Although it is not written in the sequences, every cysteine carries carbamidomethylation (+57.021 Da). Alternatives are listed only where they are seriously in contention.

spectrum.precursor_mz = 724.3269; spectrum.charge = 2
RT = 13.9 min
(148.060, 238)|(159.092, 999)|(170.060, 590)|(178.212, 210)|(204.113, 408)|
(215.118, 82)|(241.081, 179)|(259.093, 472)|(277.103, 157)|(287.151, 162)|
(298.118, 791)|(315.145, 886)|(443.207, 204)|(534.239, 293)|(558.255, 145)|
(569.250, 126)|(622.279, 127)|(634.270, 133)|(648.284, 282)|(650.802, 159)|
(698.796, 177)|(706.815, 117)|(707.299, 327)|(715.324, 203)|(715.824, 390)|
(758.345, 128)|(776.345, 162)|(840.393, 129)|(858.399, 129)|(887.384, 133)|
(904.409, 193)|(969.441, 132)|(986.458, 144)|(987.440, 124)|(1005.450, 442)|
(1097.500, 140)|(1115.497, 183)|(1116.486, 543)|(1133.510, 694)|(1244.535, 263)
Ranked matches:
* WQQTQQNKEEE - firm
PTMs: none; Chemical formula: C60H90N18O24; Theoretical neutral mass: 1446.6375 Da; Matched intensity: 69%; Bond coverage: 8 of 10; Cleavage: one end was not made by the enzyme; Stretches of unproven order: W1-Q2, K8-E9
Peak annotations:
148.060: y1
159.092: imm(W)
259.093: y2-18
277.103: y2
287.151: a2
298.118: b2-17
315.145: b2
443.207: b3
534.239: y4
558.255: y9-18^2+
622.279: y10-18^2+
648.284: y5
650.802: b10^2+
715.324: prec-18^2+
776.345: y6
887.384: y7-17
904.409: y7
987.440: y8-18
1005.450: y8
1115.497: y9-18
1116.486: y9-17
1133.510: y9
1244.535: y10-17

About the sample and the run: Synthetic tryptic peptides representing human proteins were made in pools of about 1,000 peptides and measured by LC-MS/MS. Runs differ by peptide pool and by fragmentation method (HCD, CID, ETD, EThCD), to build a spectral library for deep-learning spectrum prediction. Experimental condition: run type: standard; material: synthetic tryptic peptide pool. MS2 spectra: HCD, acquired on Orbitrap Fusion ETD. The peptides are synthetic standards.